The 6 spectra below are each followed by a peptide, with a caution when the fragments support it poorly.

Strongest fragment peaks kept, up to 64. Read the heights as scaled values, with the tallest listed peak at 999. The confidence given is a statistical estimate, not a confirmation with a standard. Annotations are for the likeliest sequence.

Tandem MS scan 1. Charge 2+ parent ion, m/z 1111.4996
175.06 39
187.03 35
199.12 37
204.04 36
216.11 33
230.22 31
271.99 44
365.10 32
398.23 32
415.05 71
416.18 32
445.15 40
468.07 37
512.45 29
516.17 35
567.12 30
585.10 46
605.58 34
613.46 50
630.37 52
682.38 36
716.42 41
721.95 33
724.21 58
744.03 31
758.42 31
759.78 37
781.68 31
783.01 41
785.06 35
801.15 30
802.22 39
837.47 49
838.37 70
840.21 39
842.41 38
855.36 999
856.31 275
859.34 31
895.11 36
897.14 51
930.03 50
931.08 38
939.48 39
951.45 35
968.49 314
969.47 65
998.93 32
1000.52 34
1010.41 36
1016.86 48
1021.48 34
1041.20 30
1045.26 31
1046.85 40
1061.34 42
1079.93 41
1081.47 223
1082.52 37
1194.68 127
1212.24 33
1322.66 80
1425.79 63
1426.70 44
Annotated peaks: 175.06 y(1) | 758.42 y(6) | 855.36 y(7) | 968.49 y(8) | 1081.47 y(9) | 1194.68 y(10) | 1322.66 y(11) | 1425.79 y(12) | 216.11 b(2) | 445.15 b(4) | 837.47 y(7)-H2O | 838.37 y(7)-NH3 | 951.45 y(8)-NH3 | 199.12 b(2)-NH3 | 802.22 b(8)-H3PO4 | 1010.41 b(9)-H2O | 856.31 y(7) isotope | 969.47 y(8) isotope | 1082.52 y(9) isotope | 1426.70 y(12) isotope
Match: NTNDANS[Phospho]CQIIIPQNQVNR - 0.99

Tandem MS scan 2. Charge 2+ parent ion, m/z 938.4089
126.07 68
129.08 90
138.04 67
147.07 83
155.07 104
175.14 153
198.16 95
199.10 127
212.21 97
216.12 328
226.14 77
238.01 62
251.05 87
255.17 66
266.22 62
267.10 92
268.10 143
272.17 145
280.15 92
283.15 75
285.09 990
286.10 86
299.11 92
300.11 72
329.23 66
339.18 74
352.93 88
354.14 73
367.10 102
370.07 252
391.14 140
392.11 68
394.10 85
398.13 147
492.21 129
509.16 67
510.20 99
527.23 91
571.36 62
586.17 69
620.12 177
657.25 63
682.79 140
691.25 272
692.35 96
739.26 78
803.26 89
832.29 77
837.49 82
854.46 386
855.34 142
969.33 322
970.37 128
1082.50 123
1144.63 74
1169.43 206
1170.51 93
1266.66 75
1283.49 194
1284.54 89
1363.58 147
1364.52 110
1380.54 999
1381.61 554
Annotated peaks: 175.14 y(1) | 391.14 y(3) | 492.21 y(4) | 620.12 y(5) | 691.25 y(6) | 854.46 y(7) | 969.33 y(8) | 1082.50 y(9) | 1169.43 y(10) | 1283.49 y(11) | 1380.54 y(12) | 216.12 b(2) | 1363.58 y(12)-NH3 | 198.16 b(2)-H2O | 199.10 b(2)-NH3 | 285.09 b(3)-H3PO4 | 398.13 b(4)-H3PO4 | 692.35 y(6) isotope | 855.34 y(7) isotope | 970.37 y(8) isotope | 1170.51 y(10) isotope | 1284.54 y(11) isotope | 1364.52 y(12)-NH3 isotope | 1381.61 y(12) isotope
Match: SQS[Phospho]LPNSLDYAQTSER - 0.98

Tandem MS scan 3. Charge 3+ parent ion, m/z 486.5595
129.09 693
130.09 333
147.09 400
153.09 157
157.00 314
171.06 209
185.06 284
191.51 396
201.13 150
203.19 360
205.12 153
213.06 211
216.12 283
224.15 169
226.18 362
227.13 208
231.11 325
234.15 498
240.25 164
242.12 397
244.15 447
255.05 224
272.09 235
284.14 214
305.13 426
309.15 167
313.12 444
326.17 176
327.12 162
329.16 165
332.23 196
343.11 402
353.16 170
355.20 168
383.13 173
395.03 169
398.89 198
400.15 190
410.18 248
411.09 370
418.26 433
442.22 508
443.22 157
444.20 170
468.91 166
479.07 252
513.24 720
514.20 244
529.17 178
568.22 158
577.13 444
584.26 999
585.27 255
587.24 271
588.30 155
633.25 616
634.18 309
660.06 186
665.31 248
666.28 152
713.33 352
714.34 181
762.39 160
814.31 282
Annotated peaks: 147.09 y(1) | 234.15 y(2) | 305.13 y(3) | 153.09 y(3)^2 | 418.26 y(4) | 633.25 y(6) | 762.39 y(7) | 244.15 b(2) | 411.09 b(3) | 129.09 y(1)-H2O | 313.12 b(3)-H3PO4 | 410.18 b(4)-H3PO4 | 814.31 b(8)-H3PO4 | 568.22 b(10)-H2O^2 | 383.13 a(3) | 216.12 a(2) or y(2)-H2O | 577.13 b(10)^2 or b(5)-H2O | 634.18 y(6) isotope
Match: SRS[Phospho]PSTESQLASK - 0.95

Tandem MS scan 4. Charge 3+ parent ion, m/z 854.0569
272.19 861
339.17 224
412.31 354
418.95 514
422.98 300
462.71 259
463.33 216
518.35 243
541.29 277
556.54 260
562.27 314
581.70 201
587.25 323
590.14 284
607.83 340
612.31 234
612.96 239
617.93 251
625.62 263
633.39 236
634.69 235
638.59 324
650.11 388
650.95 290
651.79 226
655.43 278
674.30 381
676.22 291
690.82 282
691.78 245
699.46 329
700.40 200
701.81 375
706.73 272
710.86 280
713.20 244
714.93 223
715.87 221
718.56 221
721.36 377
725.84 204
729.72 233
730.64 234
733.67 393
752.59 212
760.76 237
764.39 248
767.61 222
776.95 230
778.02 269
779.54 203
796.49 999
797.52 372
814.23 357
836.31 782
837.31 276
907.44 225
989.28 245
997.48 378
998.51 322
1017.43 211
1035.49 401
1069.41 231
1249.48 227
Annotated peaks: 272.19 y(2) | 1069.41 y(21)^2 | 721.36 b(6) | 836.31 b(7) | 418.95 b(7)^2 | 907.44 b(8) | 1035.49 b(9) | 733.67 b(14)^2 | 776.95 b(15)^2 | 556.54 b(16)^3 | 617.93 b(18)^3 | 541.29 y(5)-H3PO4 | 612.31 y(6)-H3PO4 | 699.46 y(7)-H3PO4 | 997.48 y(10)-H3PO4 | 1017.43 b(9)-H2O | 422.98 b(12)^3 or b(3) | 518.35 b(9)^2 or b(15)^3 | 590.14 b(5)-H2O or b(11)^2 | 796.49 y(8)-H3PO4 or b(23)^3 | 837.31 b(7) isotope
Match: REHANIDAQSGSQASNPSATVS[Phospho]PR - 0.90

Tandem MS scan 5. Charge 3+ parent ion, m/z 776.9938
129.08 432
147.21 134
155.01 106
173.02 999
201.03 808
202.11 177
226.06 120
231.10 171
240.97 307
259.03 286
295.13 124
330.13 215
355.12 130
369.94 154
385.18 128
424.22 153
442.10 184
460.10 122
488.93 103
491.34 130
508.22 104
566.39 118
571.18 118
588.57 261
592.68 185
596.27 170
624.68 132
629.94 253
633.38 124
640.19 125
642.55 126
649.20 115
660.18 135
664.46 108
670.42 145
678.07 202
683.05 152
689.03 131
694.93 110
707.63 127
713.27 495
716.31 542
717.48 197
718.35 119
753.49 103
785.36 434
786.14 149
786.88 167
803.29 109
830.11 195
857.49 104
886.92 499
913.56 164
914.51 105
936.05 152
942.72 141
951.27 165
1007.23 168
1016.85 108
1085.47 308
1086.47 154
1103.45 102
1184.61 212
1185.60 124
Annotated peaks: 147.21 y(1) | 491.34 y(4) | 716.31 y(6) | 936.05 y(17)^2 | 753.49 y(20)^3 | 201.03 b(2) | 330.13 b(3) | 660.18 b(7) | 129.08 y(1)-H2O | 785.36 y(7)-H3PO4 | 913.56 y(8)-H3PO4 | 1085.47 y(10)-H3PO4 | 1184.61 y(11)-H3PO4 | 830.11 y(15)-H3PO4^2 | 886.92 y(17)-H3PO4^2 | 173.02 a(2) | 592.68 y(10)^2 or y(11)-H3PO4^2 | 717.48 y(6) isotope | 914.51 y(8)-H3PO4 isotope | 1086.47 y(10)-H3PO4 isotope | 1185.60 y(11)-H3PO4 isotope
Match: AEEEGGSEEEVGDKS[Phospho]PQESKK - 0.95

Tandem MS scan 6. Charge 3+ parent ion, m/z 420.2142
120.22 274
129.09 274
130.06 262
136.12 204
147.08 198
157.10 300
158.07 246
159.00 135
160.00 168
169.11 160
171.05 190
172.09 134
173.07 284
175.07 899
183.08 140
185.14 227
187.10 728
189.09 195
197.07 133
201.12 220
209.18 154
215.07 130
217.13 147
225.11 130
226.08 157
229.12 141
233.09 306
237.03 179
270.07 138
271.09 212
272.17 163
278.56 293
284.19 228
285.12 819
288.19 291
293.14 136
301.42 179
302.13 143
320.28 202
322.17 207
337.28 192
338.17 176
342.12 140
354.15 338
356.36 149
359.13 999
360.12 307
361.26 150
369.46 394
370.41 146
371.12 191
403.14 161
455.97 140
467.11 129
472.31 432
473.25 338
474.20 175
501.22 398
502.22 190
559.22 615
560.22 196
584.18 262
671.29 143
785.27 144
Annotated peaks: 175.07 y(1) | 288.19 y(2) | 359.13 y(3) | 472.31 y(4) | 559.22 y(5) | 371.12 y(6)^2 | 285.12 b(2) | 187.10 b(3)^2 | 157.10 y(1)-H2O | 354.15 b(3)-H2O | 501.22 b(4)-H2O | 129.09 a(1) | 271.09 y(2)-NH3 or y(5)-H2O^2 | 360.12 y(3) isotope | 560.22 y(5) isotope
Match: RQSFT[Phospho]SLALR - 0.50; else RQS[Phospho]FTSLALR - 0.45

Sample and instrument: The sample is from Rattus norvegicus. Spectrometer: Orbitrap Fusion Lumos. Fragment m/z values are accurate only to about 0.5.